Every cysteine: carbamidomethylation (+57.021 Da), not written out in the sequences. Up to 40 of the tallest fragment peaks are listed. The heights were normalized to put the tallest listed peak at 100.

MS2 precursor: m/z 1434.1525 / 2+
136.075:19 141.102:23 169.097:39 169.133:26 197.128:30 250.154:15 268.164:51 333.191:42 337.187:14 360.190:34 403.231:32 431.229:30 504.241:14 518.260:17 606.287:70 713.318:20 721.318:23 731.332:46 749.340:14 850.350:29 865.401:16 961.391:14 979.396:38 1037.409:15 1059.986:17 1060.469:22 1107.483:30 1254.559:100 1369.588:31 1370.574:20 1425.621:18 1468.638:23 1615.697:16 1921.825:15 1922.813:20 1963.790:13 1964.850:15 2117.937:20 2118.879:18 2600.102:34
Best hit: APVYSGSSPVSGYFVDFKEEDSGEWK
Reliability: 99%
Elemental formula: C131H183N29O44 | Precursor error: -2.4 ppm | Share of listed intensity explained: 83% | Backbone bonds with an ion: 16 of 25 | Source protein: Myomesin 2 (Myom2, Q14BI5) | Neutral mass: 2866.290 Da | Residues whose order the peaks leave open: A1-P2, G6-S8, P9-V10, S11-Y13, S22-E24, W25-K26
Annotation:
136.075 19 imm Y
141.102 23 a2
169.097 39 b2
169.133 26 PV-CO internal
197.128 30 PV internal
250.154 15 b3-H2O
268.164 51 b3
333.191 42 y2
337.187 14 ?
360.190 34 PVY internal
403.231 32 a4
431.229 30 b4
504.241 14 PVYSG internal
518.260 17 b5
606.287 70 y5
713.318 20 ?
721.318 23 y6
731.332 46 b8-H2O
749.340 14 b8
850.350 29 y7
865.401 16 ?
961.391 14 y8-H2O
979.396 38 y8
1037.409 15 ?
1059.986 17 y18++
1060.469 22 ?
1107.483 30 y9
1254.559 100 y10
1369.588 31 y11
1370.574 20 ?
1425.621 18 parent-NH3++
1468.638 23 y12
1615.697 16 y13
1921.825 15 ?
1922.813 20 y16
1963.790 13 ?
1964.850 15 ?
2117.937 20 ?
2118.879 18 ?
2600.102 34 y23

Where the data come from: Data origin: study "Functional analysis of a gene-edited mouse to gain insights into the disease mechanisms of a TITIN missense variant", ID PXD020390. Material from Mus musculus was analysed. Sample conditions: material: heart. The proteins underwent trypsin digestion. For these measurements the instrument was Q Exactive.